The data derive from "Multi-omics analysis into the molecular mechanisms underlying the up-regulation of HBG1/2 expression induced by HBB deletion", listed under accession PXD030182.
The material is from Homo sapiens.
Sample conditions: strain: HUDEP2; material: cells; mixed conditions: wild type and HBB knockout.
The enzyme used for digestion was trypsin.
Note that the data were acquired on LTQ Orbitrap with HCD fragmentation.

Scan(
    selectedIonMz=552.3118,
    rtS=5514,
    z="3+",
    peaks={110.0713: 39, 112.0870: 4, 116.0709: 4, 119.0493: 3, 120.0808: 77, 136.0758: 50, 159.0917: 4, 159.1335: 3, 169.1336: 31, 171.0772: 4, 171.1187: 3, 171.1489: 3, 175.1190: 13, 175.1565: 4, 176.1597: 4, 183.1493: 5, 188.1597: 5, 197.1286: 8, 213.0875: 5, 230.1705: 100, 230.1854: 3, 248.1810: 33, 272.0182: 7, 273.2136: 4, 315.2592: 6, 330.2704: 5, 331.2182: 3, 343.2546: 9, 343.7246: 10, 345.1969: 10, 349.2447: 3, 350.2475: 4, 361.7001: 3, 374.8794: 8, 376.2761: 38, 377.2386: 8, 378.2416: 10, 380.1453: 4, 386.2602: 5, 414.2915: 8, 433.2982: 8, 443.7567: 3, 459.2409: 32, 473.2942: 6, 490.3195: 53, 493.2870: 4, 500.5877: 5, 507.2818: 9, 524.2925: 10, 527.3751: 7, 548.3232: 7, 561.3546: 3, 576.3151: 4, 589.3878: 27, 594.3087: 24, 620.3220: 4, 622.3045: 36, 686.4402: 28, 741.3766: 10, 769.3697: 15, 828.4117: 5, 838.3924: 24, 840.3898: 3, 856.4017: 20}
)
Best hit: (+229.16)-DNYFSLPVNK(+229.16) 0.99
Modified residues: a TMT 6/10/11-plex tag on the N-terminus and a TMT 6/10/11-plex tag on K10 | Theoretical neutral mass: 1653.9132 Da | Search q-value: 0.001 | Protein: Autophagy-related protein 2 homolog B (ATG2B, Q96BY7) | Measured neutral mass: 1653.914 Da
Fragment matches: 120.0808: imm. F | 136.0758: imm. Y | 169.1336: internal-PV-CO | 197.1286: internal-PV | 230.1705: cleaved tag | 343.7246: y(4)(2+) | 345.1969: b(1) | 376.2761: y(1) | 459.2409: b(2) | 473.2942: y(2)-NH3 | 490.3195: y(2) | 589.3878: y(3) | 594.3087: a(3) | 622.3045: b(3) | 686.4402: y(4) | 741.3766: a(4) | 769.3697: b(4) | 828.4117: a(5) | 838.3924: b(5)-H2O | 856.4017: b(5)